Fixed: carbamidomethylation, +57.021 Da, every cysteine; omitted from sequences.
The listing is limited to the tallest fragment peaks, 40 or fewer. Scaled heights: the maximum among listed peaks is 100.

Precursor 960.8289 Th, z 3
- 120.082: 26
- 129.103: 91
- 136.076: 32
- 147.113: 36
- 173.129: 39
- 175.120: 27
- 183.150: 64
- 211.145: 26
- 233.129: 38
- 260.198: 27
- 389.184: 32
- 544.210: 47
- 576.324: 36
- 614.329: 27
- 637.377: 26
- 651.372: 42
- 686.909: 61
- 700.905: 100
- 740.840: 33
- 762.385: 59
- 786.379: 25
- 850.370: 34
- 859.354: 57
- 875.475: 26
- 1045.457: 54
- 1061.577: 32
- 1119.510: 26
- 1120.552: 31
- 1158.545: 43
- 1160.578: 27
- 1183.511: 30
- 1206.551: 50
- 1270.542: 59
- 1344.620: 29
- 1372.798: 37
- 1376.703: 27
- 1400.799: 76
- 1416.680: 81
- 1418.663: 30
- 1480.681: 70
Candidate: KVGYNPDK[Trimethyl]IPFVPISGFEGDNM[Oxidation]IER (very low)
Precursor neutral mass: 2879.465 Da
Assignments: {"120.082": "immonium F", "136.076": "immonium Y", "175.120": "y1", "211.145": "b2-17", "614.329": "y5-64", "651.372": "b11^2+", "700.905": "b12^2+", "740.840": "y13^2+", "786.379": "y7-64", "850.370": "y7", "1119.510": "y10-64", "1183.511": "y10", "1206.551": "y11-64", "1270.542": "y11", "1372.798": "a12", "1376.703": "y24^2+", "1400.799": "b12", "1416.680": "y13-64", "1480.681": "y13"}

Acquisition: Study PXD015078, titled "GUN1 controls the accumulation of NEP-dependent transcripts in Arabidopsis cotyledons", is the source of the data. Sampled organism(s): Arabidopsis thaliana. Soluble protein extracts from 6-day-old seedlings grown on plates with or without the plastid translation inhibitor lincomycin were analysed by DDA proteomics to find chloroplast transit peptide fragments. Wild type and gun1 mutants were compared; the runs here are wild type (Col-0) only. Conditions of this sample: strain: Col-0; genotype: wild type; material: seedlings (cotyledons); treatment: none (no lincomycin); time: 6 days after sowing; extract: soluble protein fraction. The protein sample was treated with trypsin for digestion. Analysis was carried out on Q Exactive.